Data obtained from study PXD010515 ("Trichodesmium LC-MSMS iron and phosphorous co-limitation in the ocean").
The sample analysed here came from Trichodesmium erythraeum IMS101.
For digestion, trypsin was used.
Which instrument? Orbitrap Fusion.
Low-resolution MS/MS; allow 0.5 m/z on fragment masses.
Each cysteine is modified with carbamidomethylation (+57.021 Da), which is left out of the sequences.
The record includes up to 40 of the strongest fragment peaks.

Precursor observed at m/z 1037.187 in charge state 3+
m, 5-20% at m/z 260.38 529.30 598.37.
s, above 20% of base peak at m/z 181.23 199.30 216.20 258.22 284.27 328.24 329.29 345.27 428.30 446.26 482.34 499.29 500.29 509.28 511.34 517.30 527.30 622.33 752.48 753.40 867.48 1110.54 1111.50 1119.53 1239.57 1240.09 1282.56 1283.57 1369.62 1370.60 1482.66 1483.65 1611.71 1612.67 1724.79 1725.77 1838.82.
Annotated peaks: y2 (260.38), y6 (752.48), y7 (867.48), y9 (1110.54), y11 (1282.56), y12 (1369.62), y13 (1482.66), y14 (1611.71), y15 (1724.79), y20++ (1119.53), b2 (216.20), b3 (345.27), b4 (446.26), b5 (517.30), b3-NH3 (328.24), b5-H2O (499.29), b6-H2O (598.37), y9 iso1 (1111.50), y11 iso1 (1283.57), y12 iso1 (1370.60), y13 iso1 (1483.65), y14 iso1 (1612.67), y15 iso1 (1725.77)
Proposed peptide: SQETAVQEANTIILELSGDKDDYSELIK
P(correct): 99%
Also possible: none close
Mods: none | Chemical formula: C133H217N33O52 | Share of listed intensity explained: 65% | Cleavages seen: 14 of 27 | Source protein: Uncharacterized protein (Tery_3817, Q10Y13) | Neutral mass: 3108.539 Da